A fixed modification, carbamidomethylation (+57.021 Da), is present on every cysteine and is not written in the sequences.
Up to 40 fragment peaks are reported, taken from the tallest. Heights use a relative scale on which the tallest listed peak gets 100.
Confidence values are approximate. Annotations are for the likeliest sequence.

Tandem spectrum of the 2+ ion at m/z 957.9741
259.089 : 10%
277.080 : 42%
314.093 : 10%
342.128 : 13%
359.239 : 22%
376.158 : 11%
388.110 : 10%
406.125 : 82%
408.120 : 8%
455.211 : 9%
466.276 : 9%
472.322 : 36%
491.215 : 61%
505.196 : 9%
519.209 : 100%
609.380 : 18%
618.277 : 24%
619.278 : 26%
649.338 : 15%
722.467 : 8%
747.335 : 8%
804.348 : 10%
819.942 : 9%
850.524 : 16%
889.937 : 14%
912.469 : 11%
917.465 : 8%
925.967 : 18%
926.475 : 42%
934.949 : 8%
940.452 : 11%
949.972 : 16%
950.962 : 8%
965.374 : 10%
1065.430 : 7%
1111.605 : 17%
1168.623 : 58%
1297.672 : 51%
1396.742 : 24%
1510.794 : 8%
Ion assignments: 359.239 [y3 +LAR]; 472.322 [y4 +I]; 609.380 [y5 +H]; 722.467 [y6 +L]; 850.524 [y8 +GA]; 1111.605 [y10 +CT]; 1168.623 [y11 +G]; 1297.672 [y12 +E]; 649.338 [y12^2+]; 1396.742 [y13 +V]; 819.942 [y15^2+ +EI]; 277.080 [b2 +M[+15.9949]E]; 406.125 [b3 +E]; 519.209 [b4 +I]; 618.277 [b5 +V]; 747.335 [b6 +E]; 804.348 [b7 +G]; 1065.430 [b9 +CT]; 342.128 [b3-CH4SO]; 388.110 [b3-H2O]; 455.211 [b4-CH4SO]; 491.215 [a4]
Match: M[+15.9949]EEIVEGCTGALHILAR - high
Modified residues: oxidation on M1 | Precursor mass error: -0.1 ppm | Share of listed intensity explained: 73% | Cleavages seen: 11 of 16 | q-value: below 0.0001 | Measured neutral mass: 1913.934 Da

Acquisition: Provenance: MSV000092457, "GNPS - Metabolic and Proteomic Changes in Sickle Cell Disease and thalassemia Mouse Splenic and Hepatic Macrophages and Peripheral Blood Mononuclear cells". The biological source of the sample is Mus musculus. Experimental condition: material: spleen macrophages; health: beta-thalassemia; genotype: Hbbth3/+ (heterozygous beta1/beta2 globin deletion). The peptides come from proteins digested with trypsin. Note that the instrument was timsTOF Pro 2.